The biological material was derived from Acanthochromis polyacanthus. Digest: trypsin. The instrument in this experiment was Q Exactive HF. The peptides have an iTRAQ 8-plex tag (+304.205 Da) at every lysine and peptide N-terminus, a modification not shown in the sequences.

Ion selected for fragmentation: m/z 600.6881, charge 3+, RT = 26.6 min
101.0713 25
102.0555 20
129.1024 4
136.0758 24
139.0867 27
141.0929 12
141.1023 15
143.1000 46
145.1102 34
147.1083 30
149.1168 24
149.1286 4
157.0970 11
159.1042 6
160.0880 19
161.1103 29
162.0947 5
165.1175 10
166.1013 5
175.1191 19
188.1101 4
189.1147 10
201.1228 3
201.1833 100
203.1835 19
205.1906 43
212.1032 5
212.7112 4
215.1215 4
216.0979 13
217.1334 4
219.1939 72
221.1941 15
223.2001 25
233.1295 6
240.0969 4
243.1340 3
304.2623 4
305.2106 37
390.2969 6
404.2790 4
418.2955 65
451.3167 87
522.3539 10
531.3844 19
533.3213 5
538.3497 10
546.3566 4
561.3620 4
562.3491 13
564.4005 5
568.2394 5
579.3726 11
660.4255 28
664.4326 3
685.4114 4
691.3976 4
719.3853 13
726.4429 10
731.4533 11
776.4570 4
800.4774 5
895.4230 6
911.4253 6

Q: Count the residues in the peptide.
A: 10 residues long.

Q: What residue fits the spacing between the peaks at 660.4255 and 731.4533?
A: gap=71.0278; residue=alanine (A); residue mass=71.0371

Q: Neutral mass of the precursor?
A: With 1.00728 as the proton mass, (m/z − 1.00728) × 3 = 1799.042 Da.

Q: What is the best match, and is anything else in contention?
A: LLEASQQFQK, 99%

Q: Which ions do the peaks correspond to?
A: {"imm. Q": 101.0713, "imm. E": 102.0555, "tag ion": 305.2106, "a1": 390.2969, "b1": 418.2955, "y1": 451.3167, "b2": 531.3844, "y2-H2O": 561.3620, "y2-NH3": 562.3491, "y2": 579.3726, "b3": 660.4255, "y3": 726.4429, "b4": 731.4533, "b5-H2O": 800.4774}

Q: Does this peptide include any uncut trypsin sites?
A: No site was missed.

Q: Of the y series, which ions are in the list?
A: y1, y2 and y3.

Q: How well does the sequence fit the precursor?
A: The m/z calculates to 600.6874, so the error is +1.2 ppm.

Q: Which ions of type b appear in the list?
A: b1, b2, b3 and b4.